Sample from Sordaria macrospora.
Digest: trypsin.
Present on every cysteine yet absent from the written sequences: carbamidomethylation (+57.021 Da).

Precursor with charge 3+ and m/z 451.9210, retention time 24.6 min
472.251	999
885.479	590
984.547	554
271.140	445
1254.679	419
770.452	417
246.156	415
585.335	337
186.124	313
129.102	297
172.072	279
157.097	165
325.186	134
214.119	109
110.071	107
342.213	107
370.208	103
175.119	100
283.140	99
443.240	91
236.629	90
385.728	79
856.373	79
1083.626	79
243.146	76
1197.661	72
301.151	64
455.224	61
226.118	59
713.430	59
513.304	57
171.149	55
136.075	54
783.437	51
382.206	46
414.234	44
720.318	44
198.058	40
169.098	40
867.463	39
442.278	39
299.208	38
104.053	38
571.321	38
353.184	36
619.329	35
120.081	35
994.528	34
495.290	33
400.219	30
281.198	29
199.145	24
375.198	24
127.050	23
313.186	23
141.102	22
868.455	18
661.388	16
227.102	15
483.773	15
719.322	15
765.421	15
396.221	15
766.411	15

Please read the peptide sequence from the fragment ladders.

The precursor at m/z 451.9210 with charge 3+ has a neutral mass of 1352.741 Da.

y series, C-terminal residue first, counted from water plus a proton (19.018):
y1 175.119: +156.101 = R
y2 246.156: +71.037 = A
y3 375.198: +129.042 = E
y4 472.251: +97.053 = P
y5 585.335: +113.084 = L/I
y6 713.430: +128.095 = K
y7 770.452: +57.022 = G
y8 885.479: +115.027 = D
y9 984.547: +99.068 = V
y11 1197.661: +213.114 = a mass that would fit G + R, or N + V
y12 1254.679: +57.018 = G
MH+ minus the last y ion: 99.07 = V

Reading the b ions from the N-terminus, with a proton (1.007) as the start:
b? 157.097: +156.090 = a mass that would fit R, or G + V
b? 271.140: +114.043 = N
b? 370.208: +99.068 = V

Sequence matched: VGNVVDGKIPEAR (theoretical mass 1352.741 Da). Caveat: nothing in these steps tells L from I.

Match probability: 0.99
Identified fragments: 472.251 (y4+), 885.479 (y8+), 984.547 (y9+), 271.140 (b3+), 1254.679 (y12+), 770.452 (y7+), 246.156 (y2+), 585.335 (y5+), 186.124 (int GK), 129.102 (a2+), 172.072 (int GN), 157.097 (b2+), 214.119 (int NV), 342.213 (a4+), 370.208 (b4+), 175.119 (y1+), 443.240 (y8++), 236.629 (y4++), 385.728 (y7++), 243.146 (a3+), 1197.661 (y11+), 301.151 (int DGK), 455.224 (y4-NH3+), 713.430 (y6+), 171.149 (int VV-CO), 414.234 (int DGKI), 867.463 (y8-H2O+), 299.208 (int GKI), 353.184 (b4-NH3+), 619.329 (y12-NH3++), 400.219 (int VDGK), 199.145 (int VV), 375.198 (y3+), 313.186 (int NVV), 868.455 (y8-NH3+), 227.102 (int PE), 483.773 (y9-H2O++)